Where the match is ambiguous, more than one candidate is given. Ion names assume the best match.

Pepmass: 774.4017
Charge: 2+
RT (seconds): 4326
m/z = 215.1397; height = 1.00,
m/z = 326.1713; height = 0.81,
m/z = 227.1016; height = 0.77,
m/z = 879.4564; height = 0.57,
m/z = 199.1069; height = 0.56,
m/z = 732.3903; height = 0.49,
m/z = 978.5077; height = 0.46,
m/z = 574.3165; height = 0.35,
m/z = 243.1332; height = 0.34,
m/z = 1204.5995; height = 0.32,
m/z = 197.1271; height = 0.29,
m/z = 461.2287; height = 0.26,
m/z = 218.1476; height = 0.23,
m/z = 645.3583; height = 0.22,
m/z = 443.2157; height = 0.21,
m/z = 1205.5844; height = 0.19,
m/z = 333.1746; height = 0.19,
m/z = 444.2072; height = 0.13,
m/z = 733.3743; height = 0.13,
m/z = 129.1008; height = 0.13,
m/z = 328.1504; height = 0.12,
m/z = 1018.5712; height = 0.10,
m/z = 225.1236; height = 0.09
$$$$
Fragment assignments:
215.1397 → a2
326.1713 → b3-H2O
227.1016 → int. PE
879.4564 → y8
199.1069 → int. TP
732.3903 → y7
978.5077 → y9
574.3165 → y5
243.1332 → b2
1204.5995 → y11
461.2287 → y4
218.1476 → y2
645.3583 → y6
443.2157 → y4-H2O
333.1746 → y3
444.2072 → y4-NH3
129.1008 → y1-H2O
328.1504 → int. TPE
225.1236 → b2-H2O
Interpretation: EITPEVFSAIQDAK
Match probability: 99%
Other contenders: none close
Monoisotopic mass: 1546.7879 Da
Protein match: Cof family protein (SPD_1146, A0A0H2ZR06)

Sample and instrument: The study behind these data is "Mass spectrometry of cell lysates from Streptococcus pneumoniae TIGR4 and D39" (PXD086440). The study's record names Streptococcus pneumoniae TIGR4 and Streptococcus pneumoniae D39. Recorded for this sample: strain: D39; genotype: wild type; material: cell lysate; extract: size-exclusion fractions 4-5, >10 kDa, SDS-PAGE band. The digesting enzyme was trypsin. Instrument: Q Exactive HF (fragmentation by HCD).